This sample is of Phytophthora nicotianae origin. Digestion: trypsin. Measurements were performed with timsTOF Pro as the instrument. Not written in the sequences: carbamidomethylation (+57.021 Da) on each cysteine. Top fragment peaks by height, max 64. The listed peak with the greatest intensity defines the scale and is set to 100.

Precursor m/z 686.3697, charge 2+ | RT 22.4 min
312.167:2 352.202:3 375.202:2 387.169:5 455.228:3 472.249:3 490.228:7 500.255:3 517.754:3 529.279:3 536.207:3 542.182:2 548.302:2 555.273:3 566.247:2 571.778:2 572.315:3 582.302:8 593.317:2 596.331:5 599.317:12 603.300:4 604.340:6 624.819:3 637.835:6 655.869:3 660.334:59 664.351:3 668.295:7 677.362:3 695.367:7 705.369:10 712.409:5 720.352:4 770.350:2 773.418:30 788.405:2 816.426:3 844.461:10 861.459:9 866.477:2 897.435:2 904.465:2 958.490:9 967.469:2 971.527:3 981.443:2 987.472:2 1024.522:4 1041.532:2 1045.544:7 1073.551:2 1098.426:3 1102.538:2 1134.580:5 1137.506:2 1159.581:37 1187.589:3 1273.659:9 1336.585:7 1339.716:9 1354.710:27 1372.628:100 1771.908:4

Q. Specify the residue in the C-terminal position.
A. That is arginine (R).

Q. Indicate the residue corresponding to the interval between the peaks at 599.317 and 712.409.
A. The spacing of 113.092 matches leucine or isoleucine (L/I), whose residue mass is 113.084.

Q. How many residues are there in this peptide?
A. 14 residues long.

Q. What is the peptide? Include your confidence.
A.
  VLGGSNAIGLDEAR 99%

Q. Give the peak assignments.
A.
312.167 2 unknown
352.202 3 unknown
375.202 2 y3
387.169 5 unknown
455.228 3 unknown
472.249 3 unknown
490.228 7 y4
500.255 3 unknown
517.754 3 unknown
529.279 3 unknown
536.207 3 unknown
542.182 2 unknown
548.302 2 unknown
555.273 3 unknown
566.247 2 unknown
571.778 2 y12-NH3²⁺
572.315 3 unknown
582.302 8 unknown
593.317 2 unknown
596.331 5 unknown
599.317 12 b7
603.300 4 y5
604.340 6 unknown
624.819 3 unknown
637.835 6 unknown
655.869 3 unknown
660.334 59 y6
664.351 3 unknown
668.295 7 unknown
677.362 3 parent-H2O²⁺
695.367 7 b8-NH3
705.369 10 unknown
712.409 5 b8
720.352 4 unknown
770.350 2 unknown
773.418 30 y7
788.405 2 unknown
816.426 3 unknown
844.461 10 y8
861.459 9 unknown
866.477 2 unknown
897.435 2 unknown
904.465 2 unknown
958.490 9 y9
967.469 2 unknown
971.527 3 unknown
981.443 2 unknown
987.472 2 unknown
1024.522 4 unknown
1041.532 2 unknown
1045.544 7 y10
1073.551 2 unknown
1098.426 3 unknown
1102.538 2 y11
1134.580 5 unknown
1137.506 2 unknown
1159.581 37 y12
1187.589 3 unknown
1273.659 9 unknown
1336.585 7 unknown
1339.716 9 unknown
1354.710 27 unknown
1372.628 100 unknown
1771.908 4 unknown

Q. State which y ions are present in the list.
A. y3, y4, y5, y6, y7, y8, y9, y10, y11 and y12.

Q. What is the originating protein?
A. Dynein heavy chain, cytoplasmic (L917_18307, W2K9T5), residues 517 to 530; the same sequence is also encoded elsewhere (other genes: 4).